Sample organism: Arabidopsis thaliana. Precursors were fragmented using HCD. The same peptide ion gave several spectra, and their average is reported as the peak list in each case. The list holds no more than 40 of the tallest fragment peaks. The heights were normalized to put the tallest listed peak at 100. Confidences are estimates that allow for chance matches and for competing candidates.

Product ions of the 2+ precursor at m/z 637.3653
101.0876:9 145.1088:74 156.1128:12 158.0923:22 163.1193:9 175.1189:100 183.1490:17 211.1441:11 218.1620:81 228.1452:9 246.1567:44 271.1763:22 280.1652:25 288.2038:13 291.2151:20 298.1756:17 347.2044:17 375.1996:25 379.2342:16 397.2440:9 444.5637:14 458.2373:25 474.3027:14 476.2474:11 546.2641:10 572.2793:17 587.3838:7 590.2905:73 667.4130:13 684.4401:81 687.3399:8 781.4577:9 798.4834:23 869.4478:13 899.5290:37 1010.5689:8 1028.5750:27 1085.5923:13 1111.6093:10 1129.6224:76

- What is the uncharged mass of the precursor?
  1272.716 Da, the result of (m/z minus 1.00728) times 2.

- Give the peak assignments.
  {"145.11": "whole tag", "158.09": "y1-NH3", "175.12": "y1", "183.15": "internal PL-CO", "211.14": "internal PL", "218.16": "a1", "246.16": "b1", "271.18": "y2-NH3", "280.17": "internal PLS-H2O", "288.20": "y2", "298.18": "internal PLS", "347.20": "a2", "375.20": "b2", "397.24": "internal PLSV", "458.24": "b3-H2O", "474.30": "y4", "476.25": "b3", "572.28": "b4-H2O", "587.38": "y5", "590.29": "b4", "667.41": "y6-NH3", "684.44": "y6", "687.34": "b5", "781.46": "y7-NH3", "798.48": "y7", "869.45": "b7-H2O", "899.53": "y8", "1010.57": "y9-H2O", "1028.58": "y9"}

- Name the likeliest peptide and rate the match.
  [+144.1021]-TETNPLSVLR (99%)

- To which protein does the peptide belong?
  Small ribosomal subunit protein uS7cz/uS7cy (rps7-A, P61841), residues 54 to 63.

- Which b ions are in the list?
  b1, b2, b3, b4 and b5.

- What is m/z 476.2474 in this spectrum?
  That's b3 at m/z 476.2474, in other words the first 3 residues (TET), charge 1+.

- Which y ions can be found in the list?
  y1, y2, y4, y5, y6, y7, y8 and y9.